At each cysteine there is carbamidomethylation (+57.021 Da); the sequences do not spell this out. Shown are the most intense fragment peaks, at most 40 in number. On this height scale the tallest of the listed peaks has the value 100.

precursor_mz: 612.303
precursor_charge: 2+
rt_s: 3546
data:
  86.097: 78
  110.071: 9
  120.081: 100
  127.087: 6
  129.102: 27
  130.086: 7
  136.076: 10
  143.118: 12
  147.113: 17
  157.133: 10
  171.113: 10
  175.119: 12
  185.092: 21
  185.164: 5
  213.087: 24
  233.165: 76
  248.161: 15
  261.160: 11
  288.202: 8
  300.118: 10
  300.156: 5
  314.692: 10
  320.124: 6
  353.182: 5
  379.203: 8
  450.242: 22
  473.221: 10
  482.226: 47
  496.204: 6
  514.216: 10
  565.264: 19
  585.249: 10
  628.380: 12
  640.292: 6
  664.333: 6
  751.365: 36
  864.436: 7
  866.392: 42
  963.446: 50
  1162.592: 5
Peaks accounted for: {"147.113": "y(1)", "248.161": "y(2)", "379.203": "y(3)", "450.242": "y(4)", "565.264": "y(5)", "664.333": "y(6)", "751.365": "y(7)", "866.392": "y(8)", "963.446": "y(9)", "482.226": "y(9) 2+", "261.160": "b(2)", "129.102": "y(1)-H2O", "130.086": "y(1)-NH3", "473.221": "y(9)-H2O 2+", "233.165": "a(2)", "185.092": "int PD-CO", "213.087": "int PD", "300.118": "int PDS", "514.216": "int PDSVD", "585.249": "int PDSVDA", "86.097": "immonium L/I", "120.081": "immonium F"}
Plausible peptides:
  LFPDSVDAMTK - very strong
Modified residues: none
Molecular formula: C54H86N12O18S
Theoretical neutral mass: 1222.5904 Da
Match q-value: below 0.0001
Organism: Dreissena polymorpha
Observed mass: 1222.591 Da
Order not shown by the fragments: L1-F2

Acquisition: The sample derives from Dreissena polymorpha. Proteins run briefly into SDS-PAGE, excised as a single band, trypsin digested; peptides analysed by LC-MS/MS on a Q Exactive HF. The proteins underwent trypsin digestion.